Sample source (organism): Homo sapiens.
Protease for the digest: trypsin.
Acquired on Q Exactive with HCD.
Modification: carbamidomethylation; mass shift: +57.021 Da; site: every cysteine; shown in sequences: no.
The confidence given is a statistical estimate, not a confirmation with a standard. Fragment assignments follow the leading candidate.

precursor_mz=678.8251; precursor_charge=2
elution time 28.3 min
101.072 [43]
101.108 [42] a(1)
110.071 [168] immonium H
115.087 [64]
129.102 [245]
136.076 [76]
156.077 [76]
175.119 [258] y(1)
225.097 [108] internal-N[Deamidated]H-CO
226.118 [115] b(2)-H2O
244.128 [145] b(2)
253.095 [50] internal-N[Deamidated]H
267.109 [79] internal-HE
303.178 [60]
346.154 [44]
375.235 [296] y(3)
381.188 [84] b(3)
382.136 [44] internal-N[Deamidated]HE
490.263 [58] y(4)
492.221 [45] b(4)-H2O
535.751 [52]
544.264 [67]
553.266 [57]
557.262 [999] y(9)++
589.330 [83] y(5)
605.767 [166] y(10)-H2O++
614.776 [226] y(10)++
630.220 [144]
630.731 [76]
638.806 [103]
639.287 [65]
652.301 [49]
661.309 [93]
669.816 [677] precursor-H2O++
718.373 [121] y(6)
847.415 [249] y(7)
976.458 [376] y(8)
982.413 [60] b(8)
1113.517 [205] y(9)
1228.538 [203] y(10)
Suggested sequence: KN[Deamidated]HEEEVN[Deamidated]SLR
Estimated probability: 0.99
Runners-up: nothing close
Modifications: deamidation on N2 and deamidation on N8; Share of listed intensity explained: 79%; Backbone bonds with an ion: 9 of 10; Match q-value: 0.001; Source protein: Keratin, type I cuticular Ha5 (KRT35, Q92764); Position in protein: 233-243; Taxon: Homo sapiens